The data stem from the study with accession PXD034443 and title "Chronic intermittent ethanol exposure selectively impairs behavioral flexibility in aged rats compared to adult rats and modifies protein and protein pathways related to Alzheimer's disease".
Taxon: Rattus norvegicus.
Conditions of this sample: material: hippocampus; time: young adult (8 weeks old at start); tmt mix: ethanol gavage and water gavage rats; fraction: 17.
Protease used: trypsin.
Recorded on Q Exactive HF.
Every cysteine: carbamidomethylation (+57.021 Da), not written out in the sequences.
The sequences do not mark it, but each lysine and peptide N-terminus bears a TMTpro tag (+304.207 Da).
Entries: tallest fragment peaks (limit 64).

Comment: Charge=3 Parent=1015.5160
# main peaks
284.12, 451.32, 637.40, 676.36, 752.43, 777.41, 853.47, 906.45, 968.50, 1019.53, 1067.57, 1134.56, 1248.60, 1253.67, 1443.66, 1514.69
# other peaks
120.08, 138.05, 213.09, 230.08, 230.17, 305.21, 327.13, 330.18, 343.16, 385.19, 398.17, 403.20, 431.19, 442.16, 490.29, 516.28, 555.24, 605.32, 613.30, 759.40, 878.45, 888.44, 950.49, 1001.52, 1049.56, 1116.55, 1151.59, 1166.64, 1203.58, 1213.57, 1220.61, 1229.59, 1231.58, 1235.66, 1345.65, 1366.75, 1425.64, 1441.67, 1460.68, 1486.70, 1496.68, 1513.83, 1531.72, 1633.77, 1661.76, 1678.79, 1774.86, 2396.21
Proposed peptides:
* GQDATELDNPDAFLSVVDTDWK: very strong
Modifications: only the fixed ones; Chemical formula: C122[13C]14H208N28[15N]4O46; Theoretical neutral mass: 3043.5272 Da; Precursor mass error: -0.3 ppm; Share of listed intensity explained: 92%; Precursor neutral mass: 3043.526 Da; Order taken from the database: G1-Q2
Ion assignments:
mz,ion
120.08,imm. F
213.09,int PD
230.08,int DN
284.12,int PDA
305.21,cleaved tag
327.13,int DNP
343.16,int LDN
398.17,int NPDA
431.19,int PDAF
442.16,int DNPD
451.32,y1
490.29,b2
605.32,b3
637.40,y2
676.36,b4
752.43,y3
759.40,b5-H2O
777.41,b5
853.47,y4
878.45,a6
888.44,b6-H2O
906.45,b6
950.49,y5-H2O
968.50,y5
1001.52,b7-H2O
1019.53,b7
1049.56,y6-H2O
1067.57,y6
1116.55,b8-H2O
1134.56,b8
1166.64,y7
1220.61,y19^2+
1231.58,b9-NH3
1235.66,y8-H2O
1248.60,b9
1253.67,y8
1345.65,b10
1366.75,y9
1443.66,b11-NH3
1460.68,b11
1513.83,y10
1514.69,b12-NH3
1531.72,b12
1661.76,b13-NH3
1678.79,b13